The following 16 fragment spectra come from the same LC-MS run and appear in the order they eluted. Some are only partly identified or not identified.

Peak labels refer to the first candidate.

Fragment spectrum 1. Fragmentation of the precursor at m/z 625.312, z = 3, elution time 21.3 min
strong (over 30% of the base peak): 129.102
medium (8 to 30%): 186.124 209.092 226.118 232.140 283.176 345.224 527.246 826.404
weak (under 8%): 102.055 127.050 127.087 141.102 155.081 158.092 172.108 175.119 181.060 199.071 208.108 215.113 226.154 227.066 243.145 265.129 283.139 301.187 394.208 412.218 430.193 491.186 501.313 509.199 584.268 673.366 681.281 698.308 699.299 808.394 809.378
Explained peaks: 175.119 y1, 232.140 y2, 345.224 y3, 301.187 b3, 158.092 y1-NH3, 215.113 y2-NH3, 283.176 b3-H2O, 102.055 immonium E
Likeliest peptide: KTANDM[Oxidation]IHAENMRLGR selected as M+1 (very weak, 30%) or KTANDMIHAENM[Oxidation]RLGR selected as M+1 (very weak, 10%)

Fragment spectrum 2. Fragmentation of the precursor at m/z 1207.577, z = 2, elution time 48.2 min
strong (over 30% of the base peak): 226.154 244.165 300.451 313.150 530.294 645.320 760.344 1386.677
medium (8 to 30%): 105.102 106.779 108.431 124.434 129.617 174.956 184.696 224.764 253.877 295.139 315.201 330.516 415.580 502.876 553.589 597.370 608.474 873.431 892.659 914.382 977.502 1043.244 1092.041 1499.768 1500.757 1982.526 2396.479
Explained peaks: 244.165 y2, 315.201 y3, 530.294 y5, 645.320 y6, 760.344 y7, 873.431 y8, 1386.677 y13, 1499.768 y14, 1092.041 y21++, 914.382 b9, 226.154 y2-H2O, 295.139 int. PSQ-H2O, 313.150 int. PSQ
Likeliest peptide: DDPSQSANVLGEAQKLN[Deamidated]DSQAPK selected as M+1 (strong, 90%)
Modifications: deamidation on N17 | Formula: C99H161N29O41 | Explained intensity: 58%

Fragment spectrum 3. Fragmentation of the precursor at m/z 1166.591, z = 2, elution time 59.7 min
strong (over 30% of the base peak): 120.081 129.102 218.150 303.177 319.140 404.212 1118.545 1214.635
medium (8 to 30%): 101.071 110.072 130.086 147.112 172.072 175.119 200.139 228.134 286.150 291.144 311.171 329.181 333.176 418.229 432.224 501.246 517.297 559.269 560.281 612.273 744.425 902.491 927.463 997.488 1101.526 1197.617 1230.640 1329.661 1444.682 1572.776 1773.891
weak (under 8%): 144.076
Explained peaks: 147.112 y1, 218.150 y2, 333.176 y3, 404.212 y4, 517.297 y5, 744.425 y7, 902.491 y9, 1214.635 y12, 1329.661 y13, 1444.682 y14, 1572.776 y15, 172.072 b2, 319.140 b3, 432.224 b4, 560.281 b5, 1118.545 b10, 129.102 y1-H2O, 130.086 y1-NH3, 200.139 y2-H2O, 1197.617 y12-NH3, 1101.526 b10-NH3, 144.076 a2, 291.144 a3, 228.134 int. NL, 311.171 int. IQS-H2O, 329.181 int. IQS, 101.071 immonium Q, 120.081 immonium F
Likeliest peptide: NGFIQSLKDDPSQSANLLADAK (moderate, 75%)

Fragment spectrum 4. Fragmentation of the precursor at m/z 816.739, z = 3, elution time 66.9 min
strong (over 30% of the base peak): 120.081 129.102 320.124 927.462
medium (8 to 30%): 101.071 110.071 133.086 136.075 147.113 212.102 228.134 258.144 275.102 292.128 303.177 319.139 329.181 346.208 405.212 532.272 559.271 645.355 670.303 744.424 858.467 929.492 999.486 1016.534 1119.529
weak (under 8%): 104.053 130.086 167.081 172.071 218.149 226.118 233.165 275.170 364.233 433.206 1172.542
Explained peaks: 147.113 y1, 275.170 y2, 346.208 y3, 532.272 y5, 645.355 y6, 744.424 y7, 858.467 y8, 1016.534 y10, 320.124 b3, 433.206 b4, 1119.529 b10, 129.102 y1-H2O, 130.086 y1-NH3, 258.144 y2-NH3, 329.181 y3-NH3, 999.486 y19-NH3++, 292.128 a3, 405.212 a4, 101.071 immonium Q, 120.081 immonium F
Likeliest peptide: N[Deamidated]GFIQSLKDDPSQSANVLGEAQK selected as M+1 (strong, 85%)
Modifications: deamidation on N1 | Formula: C104H167N29O39 | Explained intensity: 63%

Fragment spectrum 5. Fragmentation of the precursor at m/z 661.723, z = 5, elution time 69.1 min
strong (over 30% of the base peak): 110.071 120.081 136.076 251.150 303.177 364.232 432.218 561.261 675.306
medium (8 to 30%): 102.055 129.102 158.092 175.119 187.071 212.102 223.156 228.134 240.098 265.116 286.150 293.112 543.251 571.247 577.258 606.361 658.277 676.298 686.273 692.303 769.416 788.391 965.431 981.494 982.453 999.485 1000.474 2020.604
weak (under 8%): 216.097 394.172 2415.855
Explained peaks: 175.119 y1, 303.177 y2, 432.218 y3, 561.261 y4, 675.306 y5, 788.391 y6, 999.485 y8, 187.071 b2, 577.258 b5, 158.092 y1-NH3, 286.150 y2-NH3, 543.251 y4-H2O, 658.277 y5-NH3, 982.453 y8-NH3, 212.102 int. PN, 223.156 int. LH-CO, 228.134 int. NL, 251.150 int. LH, 265.116 int. YE-CO, 293.112 int. YE, 364.232 int. ILH, 102.055 immonium E, 110.071 immonium H, 120.081 immonium F, 136.076 immonium Y
Likeliest peptide: ADN[Deamidated]KFNKEQQN[Deamidated]AFYEILHLPNLNEEQR (very weak, 25%) or ADN[Deamidated]KFN[Deamidated]KEQQNAFYEILHLPNLNEEQR (very weak, 15%) or ADN[Deamidated]KFNKEQQNAFYEILHLPNLNEEQR selected as M+1 (very weak, 15%) or ADN[Deamidated]KFNKEQQ[Deamidated]NAFYEILHLPNLNEEQR (very weak, 10%)

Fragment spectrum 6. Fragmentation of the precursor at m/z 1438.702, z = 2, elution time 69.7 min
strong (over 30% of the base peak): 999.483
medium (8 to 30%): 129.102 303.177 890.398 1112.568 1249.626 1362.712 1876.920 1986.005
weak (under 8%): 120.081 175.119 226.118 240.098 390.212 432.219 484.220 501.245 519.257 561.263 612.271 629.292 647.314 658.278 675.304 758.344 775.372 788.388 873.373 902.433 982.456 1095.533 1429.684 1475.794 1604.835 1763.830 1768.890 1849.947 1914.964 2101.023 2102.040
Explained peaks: 175.119 y1, 303.177 y2, 432.219 y3, 561.263 y4, 675.304 y5, 788.388 y6, 902.433 y7, 999.483 y8, 1112.568 y9, 1249.626 y10, 1362.712 y11, 1475.794 y12, 1604.835 y13, 1914.964 y15, 1986.005 y16, 2101.023 y17, 390.212 b3, 519.257 b4, 647.314 b5, 775.372 b6, 890.398 b7, 1763.830 b14, 1876.920 b15, 658.278 y5-NH3, 982.456 y8-NH3, 1095.533 y9-NH3, 501.245 b4-H2O, 758.344 b6-NH3, 873.373 b7-NH3, 1429.684 precursor-NH3++, 120.081 immonium F, 2102.040 y17 isotope
Likeliest peptide: FNKEQQN[Deamidated]AFYEILHLPNLNEEQR selected as M+1 (strong, 90%)
Modifications: deamidation on N7 | Formula: C128H191N35O41 | Explained intensity: 90%

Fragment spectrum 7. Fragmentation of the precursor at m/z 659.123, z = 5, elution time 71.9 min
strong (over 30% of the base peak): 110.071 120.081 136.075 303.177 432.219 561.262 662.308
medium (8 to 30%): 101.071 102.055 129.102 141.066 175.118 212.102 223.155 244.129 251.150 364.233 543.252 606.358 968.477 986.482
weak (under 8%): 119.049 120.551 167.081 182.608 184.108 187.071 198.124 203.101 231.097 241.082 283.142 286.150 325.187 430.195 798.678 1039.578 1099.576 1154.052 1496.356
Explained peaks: 175.118 y1, 303.177 y2, 432.219 y3, 561.262 y4, 662.308 y5, 986.482 y8, 1099.576 y9, 187.071 b2, 430.195 b4, 286.150 y2-NH3, 543.252 y4-H2O, 968.477 y8-H2O, 184.108 int. PN-CO, 203.101 int. TE-CO, 212.102 int. PN, 223.155 int. LH-CO, 231.097 int. TE, 244.129 int. N[Deamidated]K, 251.150 int. LH, 325.187 int. LPN, 364.233 int. ILH, 101.071 immonium Q, 102.055 immonium E, 110.071 immonium H, 120.081 immonium F, 136.075 immonium Y
Likeliest peptide: ADN[Deamidated]KFNKEQQN[Deamidated]AFYEILHLPNLTEEQR (very weak, 25%) or ADN[Deamidated]KFN[Deamidated]KEQQNAFYEILHLPNLTEEQR (very weak, 15%) or ADN[Deamidated]KFNKEQQNAFYEILHLPNLTEEQR selected as M+1 (very weak, 10%) or ADN[Deamidated]KFNKEQQ[Deamidated]NAFYEILHLPNLTEEQR (very weak, 10%)

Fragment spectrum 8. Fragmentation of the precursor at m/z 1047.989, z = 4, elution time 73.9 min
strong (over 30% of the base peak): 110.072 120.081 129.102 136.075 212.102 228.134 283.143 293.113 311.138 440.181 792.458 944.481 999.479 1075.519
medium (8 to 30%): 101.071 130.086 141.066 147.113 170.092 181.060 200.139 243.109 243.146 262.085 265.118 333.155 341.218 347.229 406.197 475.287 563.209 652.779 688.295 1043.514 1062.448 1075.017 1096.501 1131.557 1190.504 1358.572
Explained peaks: 147.113 y1, 347.229 y3, 475.287 y4, 792.458 y7, 944.481 y16++, 1075.017 y18++, 1131.557 y19++, 563.209 b5, 1062.448 b9, 1190.504 b10, 652.779 b11++, 688.295 b12++, 129.102 y1-H2O, 130.086 y1-NH3, 200.139 int. LN-CO, 212.102 int. PN, 228.134 int. LN, 243.109 int. QN, 243.146 int. NK, 262.085 int. NM[Oxidation], 265.118 int. YE-CO, 283.143 int. FY-CO, 293.113 int. YE, 311.138 int. FY, 333.155 int. NAF, 341.218 int. ILN, 406.197 int. YEI, 440.181 int. FYE, 101.071 immonium Q, 120.081 immonium F, 136.075 immonium Y, 1075.519 y18++ isotope
Likeliest peptide: ADN[Deamidated]NFNKEQQNAFYEILNM[Oxidation]PNLNEEQRN[Deamidated]GFIQSLK (very weak, 35%) or ADNN[Deamidated]FNKEQQNAFYEILNM[Oxidation]PNLNEEQRN[Deamidated]GFIQSLK (very weak, 25%) or ADNNFN[Deamidated]KEQQNAFYEILNM[Oxidation]PNLNEEQRN[Deamidated]GFIQSLK (very weak, 10%)

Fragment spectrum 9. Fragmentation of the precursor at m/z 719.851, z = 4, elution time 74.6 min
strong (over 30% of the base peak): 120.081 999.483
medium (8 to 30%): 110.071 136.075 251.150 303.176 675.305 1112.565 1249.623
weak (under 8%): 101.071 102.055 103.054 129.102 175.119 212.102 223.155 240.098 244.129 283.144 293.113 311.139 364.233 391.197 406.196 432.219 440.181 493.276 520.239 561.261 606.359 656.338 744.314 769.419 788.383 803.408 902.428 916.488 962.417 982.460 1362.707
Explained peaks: 175.119 y1, 303.176 y2, 432.219 y3, 561.261 y4, 675.305 y5, 788.383 y6, 902.428 y7, 999.483 y8, 1112.565 y9, 1249.623 y10, 1362.707 y11, 391.197 b3, 520.239 b4, 962.417 b8, 982.460 y8-NH3, 212.102 int. PN, 223.155 int. LH-CO, 244.129 int. N[Deamidated]K, 251.150 int. LH, 283.144 int. FY-CO, 293.113 int. YE, 311.139 int. FY, 364.233 int. ILH, 406.196 int. YEI, 440.181 int. FYE, 493.276 int. EILH, 101.071 immonium Q, 102.055 immonium E, 110.071 immonium H, 120.081 immonium F, 136.075 immonium Y
Likeliest peptide: FN[Deamidated]KEQQN[Deamidated]AFYEILHLPNLNEEQR (weak, 55%) or FN[Deamidated]KEQQ[Deamidated]NAFYEILHLPNLNEEQR (very weak, 20%) or FN[Deamidated]KEQ[Deamidated]QNAFYEILHLPNLNEEQR (very weak, 15%)

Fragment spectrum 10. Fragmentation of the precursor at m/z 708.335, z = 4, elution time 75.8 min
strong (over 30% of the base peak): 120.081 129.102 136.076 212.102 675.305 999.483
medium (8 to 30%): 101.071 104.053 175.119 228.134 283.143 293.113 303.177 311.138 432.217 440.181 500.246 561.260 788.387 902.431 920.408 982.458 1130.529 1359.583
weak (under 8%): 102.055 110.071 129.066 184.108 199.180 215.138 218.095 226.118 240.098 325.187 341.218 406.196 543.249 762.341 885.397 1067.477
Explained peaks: 175.119 y1, 303.177 y2, 432.217 y3, 561.260 y4, 675.305 y5, 788.387 y6, 902.431 y7, 999.483 y8, 500.246 y8++, 1130.529 y9, 762.341 b6, 920.408 b8, 1067.477 b9, 1359.583 b11, 543.249 y4-H2O, 885.397 y7-NH3, 982.458 y8-NH3, 184.108 int. PN-CO, 212.102 int. PN, 228.134 int. LN, 283.143 int. FY-CO, 293.113 int. YE, 311.138 int. FY, 325.187 int. PNL, 341.218 int. ILN, 406.196 int. YEI, 440.181 int. FYE, 101.071 immonium Q, 102.055 immonium E, 104.053 immonium M, 120.081 immonium F, 136.076 immonium Y
Likeliest peptide: FN[Deamidated]KDQQSAFYEILNMPNLNEEQR selected as M+1 (strong, 85%)
Modifications: deamidation on N2 | Formula: C123H185N33O42S | Explained intensity: 91%

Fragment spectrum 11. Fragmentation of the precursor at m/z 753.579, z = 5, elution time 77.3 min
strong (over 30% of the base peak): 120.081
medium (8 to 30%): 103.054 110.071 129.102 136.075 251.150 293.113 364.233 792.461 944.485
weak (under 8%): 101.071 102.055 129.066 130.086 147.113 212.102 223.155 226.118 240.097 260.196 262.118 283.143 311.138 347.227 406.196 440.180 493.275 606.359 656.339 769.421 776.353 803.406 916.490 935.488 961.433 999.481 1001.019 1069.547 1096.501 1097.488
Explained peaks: 147.113 y1, 260.196 y2, 347.227 y3, 792.461 y7, 944.485 y16++, 1001.019 y17++, 1069.547 y18++, 262.118 b2, 776.353 b6, 961.433 b8, 129.102 y1-H2O, 130.086 y1-NH3, 212.102 int. PN, 223.155 int. LH-CO, 251.150 int. LH, 283.143 int. FY-CO, 293.113 int. YE, 311.138 int. FY, 364.233 int. ILH, 406.196 int. YEI, 440.180 int. FYE, 493.275 int. EILH, 101.071 immonium Q, 102.055 immonium E, 110.071 immonium H, 120.081 immonium F, 136.075 immonium Y
Likeliest peptide: FNKEQQ[Deamidated]NAFYEILHLPNLNEEQRN[Deamidated]GFIQSLK (very weak, 30%) or FNKEQ[Deamidated]QNAFYEILHLPNLNEEQRN[Deamidated]GFIQSLK (very weak, 25%) or FN[Deamidated]KEQQNAFYEILHLPNLNEEQRN[Deamidated]GFIQSLK (very weak, 10%) or FNKEQQN[Deamidated]AFYEILHLPNLNEEQRN[Deamidated]GFIQSLK (very weak, 5%)

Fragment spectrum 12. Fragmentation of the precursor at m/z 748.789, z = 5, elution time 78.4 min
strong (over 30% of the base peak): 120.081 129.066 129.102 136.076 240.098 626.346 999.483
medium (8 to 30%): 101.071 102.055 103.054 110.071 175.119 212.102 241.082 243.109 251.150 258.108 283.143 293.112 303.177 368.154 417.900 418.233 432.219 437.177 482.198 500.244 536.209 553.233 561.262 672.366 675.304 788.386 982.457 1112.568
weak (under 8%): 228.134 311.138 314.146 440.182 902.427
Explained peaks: no assignments
Likeliest peptide: unknown

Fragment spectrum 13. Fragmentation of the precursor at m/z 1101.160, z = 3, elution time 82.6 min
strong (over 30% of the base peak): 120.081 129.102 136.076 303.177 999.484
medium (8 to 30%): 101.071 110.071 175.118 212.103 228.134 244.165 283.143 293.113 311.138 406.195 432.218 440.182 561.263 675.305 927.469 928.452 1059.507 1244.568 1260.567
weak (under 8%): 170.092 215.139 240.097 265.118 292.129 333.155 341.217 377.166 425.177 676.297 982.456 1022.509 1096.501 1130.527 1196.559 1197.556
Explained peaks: 175.118 y1, 303.177 y2, 432.218 y3, 561.263 y4, 675.305 y5, 999.484 y8, 1260.567 y10, 982.456 y8-NH3, 1196.559 y10-CH4SO, 212.103 int. PN, 228.134 int. LN, 265.118 int. YE-CO, 283.143 int. FY-CO, 293.113 int. YE, 311.138 int. FY, 341.217 int. ILN, 406.195 int. YEI, 440.182 int. FYE, 101.071 immonium Q, 120.081 immonium F, 136.076 immonium Y, 1197.556 y10-CH4SO isotope
Likeliest peptide: ADNN[Deamidated]FNKEQQN[Deamidated]AFYEILNM[Oxidation]PNLNEEQR (very weak, 10%) or ADNNFN[Deamidated]KEQQN[Deamidated]AFYEILNM[Oxidation]PNLNEEQR (very weak, 10%) or ADN[Deamidated]NFNKEQQN[Deamidated]AFYEILNM[Oxidation]PNLNEEQR (very weak, 10%) or ADNN[Deamidated]FN[Deamidated]KEQQNAFYEILNM[Oxidation]PNLNEEQR (very weak, 5%)

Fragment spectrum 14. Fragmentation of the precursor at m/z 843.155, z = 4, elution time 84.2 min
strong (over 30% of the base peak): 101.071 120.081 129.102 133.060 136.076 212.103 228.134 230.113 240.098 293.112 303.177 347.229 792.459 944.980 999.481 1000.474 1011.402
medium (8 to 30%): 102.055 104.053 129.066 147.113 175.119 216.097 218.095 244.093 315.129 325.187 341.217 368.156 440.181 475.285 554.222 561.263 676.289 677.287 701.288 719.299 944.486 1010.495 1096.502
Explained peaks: 147.113 y1, 347.229 y3, 475.285 y4, 792.459 y7, 944.486 y16++, 719.299 b6, 1011.402 b8, 129.102 y1-H2O, 240.098 b2-H2O, 368.156 b3-H2O, 554.222 b5-H2O, 701.288 b6-H2O, 102.055 a1, 230.113 a2, 212.103 int. PN, 216.097 int. QS, 228.134 int. LN, 244.093 int. QN[Deamidated], 293.112 int. YE, 315.129 int. QN[Deamidated]A, 325.187 int. PNL, 341.217 int. ILN, 440.181 int. FYE, 101.071 immonium Q, 104.053 immonium M, 120.081 immonium F, 136.076 immonium Y
Likeliest peptide: EQQN[Deamidated]AFYEILNMPNLNEEQRN[Deamidated]GFIQSLK (weak, 50%) or EQQN[Deamidated]AFYEILNMPN[Deamidated]LNEEQRNGFIQSLK (very weak, 10%) or EQQN[Deamidated]AFYEILNMPNLN[Deamidated]EEQRNGFIQSLK (very weak, 5%)

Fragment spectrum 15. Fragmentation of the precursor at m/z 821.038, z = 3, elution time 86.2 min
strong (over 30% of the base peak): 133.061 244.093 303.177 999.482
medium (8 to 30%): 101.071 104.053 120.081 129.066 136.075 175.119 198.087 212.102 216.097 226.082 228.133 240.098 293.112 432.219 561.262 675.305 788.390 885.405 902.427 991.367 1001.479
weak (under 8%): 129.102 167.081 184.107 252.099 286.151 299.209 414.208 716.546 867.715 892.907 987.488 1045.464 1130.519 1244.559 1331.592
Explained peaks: 175.119 y1, 303.177 y2, 432.219 y3, 561.262 y4, 675.305 y5, 788.390 y6, 902.427 y7, 999.482 y8, 1130.519 y9, 1244.559 y10, 892.907 y14++, 244.093 b2, 991.367 b8, 1331.592 b11, 286.151 y2-NH3, 414.208 y3-H2O, 885.405 y7-NH3, 226.082 b2-H2O, 216.097 a2, 184.107 int. PN-CO, 212.102 int. PN, 228.133 int. LN, 101.071 immonium Q, 104.053 immonium M, 120.081 immonium F, 136.075 immonium Y
Likeliest peptide: DQQSAFYEILNMPNLNEEQR with a sodium ion in place of a proton (+21.982 Da); the site is not settled (strong, 90%)

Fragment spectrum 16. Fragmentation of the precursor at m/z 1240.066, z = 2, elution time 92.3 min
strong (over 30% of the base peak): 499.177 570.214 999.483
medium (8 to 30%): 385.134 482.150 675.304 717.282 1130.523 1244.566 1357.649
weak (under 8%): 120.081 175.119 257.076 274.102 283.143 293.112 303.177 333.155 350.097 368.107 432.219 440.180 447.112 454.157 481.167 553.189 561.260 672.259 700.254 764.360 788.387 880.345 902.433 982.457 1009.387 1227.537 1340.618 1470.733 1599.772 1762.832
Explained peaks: 175.119 y1, 303.177 y2, 432.219 y3, 561.260 y4, 675.304 y5, 788.387 y6, 902.433 y7, 999.483 y8, 982.457 y8-NH3, 440.180 int. FYE, 120.081 immonium F
Likeliest peptide: EQQN[Ammonia-loss]AFYEILNM[Oxidation]PNLNEEQR (very weak, 10%) or EQQNAFYEILN[Ammonia-loss]M[Oxidation]PNLNEEQR (very weak, 10%) or EQ[Ammonia-loss]QNAFYEILNM[Oxidation]PNLNEEQR (very weak, 5%) or EQQ[Ammonia-loss]NAFYEILNM[Oxidation]PNLNEEQR (very weak, 5%)

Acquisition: Species: Mus musculus. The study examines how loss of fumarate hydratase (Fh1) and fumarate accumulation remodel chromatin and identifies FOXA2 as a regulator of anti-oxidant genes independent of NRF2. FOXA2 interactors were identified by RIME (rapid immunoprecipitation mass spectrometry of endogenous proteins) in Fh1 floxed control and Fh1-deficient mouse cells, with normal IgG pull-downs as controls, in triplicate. The protease here was trypsin. Run on Q Exactive HF, fragmented with HCD.